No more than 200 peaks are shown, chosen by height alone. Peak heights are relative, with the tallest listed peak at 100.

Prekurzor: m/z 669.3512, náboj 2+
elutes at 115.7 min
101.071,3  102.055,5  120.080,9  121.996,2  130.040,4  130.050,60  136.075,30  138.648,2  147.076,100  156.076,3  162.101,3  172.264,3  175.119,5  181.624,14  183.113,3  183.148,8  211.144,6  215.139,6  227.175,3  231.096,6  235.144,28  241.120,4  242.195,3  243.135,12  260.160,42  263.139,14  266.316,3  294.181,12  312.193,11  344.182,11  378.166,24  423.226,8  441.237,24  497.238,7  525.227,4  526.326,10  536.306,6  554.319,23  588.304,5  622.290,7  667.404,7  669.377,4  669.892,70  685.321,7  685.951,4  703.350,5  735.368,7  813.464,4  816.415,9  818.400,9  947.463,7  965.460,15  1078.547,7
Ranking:
1) YVDFPLTEILQ [confident]
Mods: none; Error: -2.7 ppm; Share of listed intensity explained: 73%; Termini: one end was not made by the enzyme; Order not shown by the fragments: Y1-V2, T7-E8
Peak annotations: y1 = 147.076; y2 = 260.160; y7 = 813.464; b2 = 263.139; b3 = 378.166; b4 = 525.227; b5 = 622.290; b6 = 735.368; b8 = 965.460; b9 = 1078.547; y1-NH3 = 130.050; y2-NH3 = 243.135; b7-H2O = 818.400; a2 = 235.144; a4 = 497.238; int. PL-CO = 183.148; int. PL = 211.144; int. LT = 215.139; int. IL = 227.175; int. TE = 231.096; int. PLT-H2O = 294.181; int. PLT = 312.193; int. LTE = 344.182; int. PLTE = 441.237; int. PLTEI = 554.319; int. PLTEIL = 667.404; immonium Q = 101.071; immonium E = 102.055; immonium F = 120.080; immonium Y = 136.075

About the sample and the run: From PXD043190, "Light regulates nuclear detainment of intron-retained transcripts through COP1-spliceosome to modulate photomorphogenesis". The sample was obtained from Arabidopsis thaliana. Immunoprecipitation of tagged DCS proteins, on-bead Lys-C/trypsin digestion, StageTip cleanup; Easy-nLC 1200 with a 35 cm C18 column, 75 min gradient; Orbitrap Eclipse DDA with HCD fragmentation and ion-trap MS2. The sample: genotype: DCS3 overexpression (HA tag); treatment: immunoprecipitation bait DCS3 (HA tag). The digesting enzyme was trypsin. Fragmentation was carried out by HCD.